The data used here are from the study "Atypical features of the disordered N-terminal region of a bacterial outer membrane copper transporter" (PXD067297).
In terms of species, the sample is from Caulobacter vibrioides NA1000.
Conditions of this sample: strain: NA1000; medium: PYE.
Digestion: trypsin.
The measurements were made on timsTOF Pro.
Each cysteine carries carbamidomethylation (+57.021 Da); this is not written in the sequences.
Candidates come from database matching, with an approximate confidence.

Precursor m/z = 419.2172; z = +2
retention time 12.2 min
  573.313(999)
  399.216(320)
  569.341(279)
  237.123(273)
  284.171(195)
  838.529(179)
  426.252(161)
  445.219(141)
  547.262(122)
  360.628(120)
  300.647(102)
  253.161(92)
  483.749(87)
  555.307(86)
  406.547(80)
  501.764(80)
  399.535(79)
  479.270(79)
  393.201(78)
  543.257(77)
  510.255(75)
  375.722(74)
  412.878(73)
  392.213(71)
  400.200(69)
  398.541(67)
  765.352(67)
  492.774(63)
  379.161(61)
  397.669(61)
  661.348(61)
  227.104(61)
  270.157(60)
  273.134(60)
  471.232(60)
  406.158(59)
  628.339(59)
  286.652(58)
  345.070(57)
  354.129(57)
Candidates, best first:
1. TYFAAHK: 90%
Modifications: none
Intensity explained: 33%
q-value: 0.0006
From protein: Glutathione hydrolase proenzyme (CCNA_00103, A0A0H3C2R7)
Position in protein: 195-201
Residues the ladder does not order: T1-Y2, H6-K7
Peak assignments:
573.31,y5
237.12,a2
284.17,y2
426.25,y4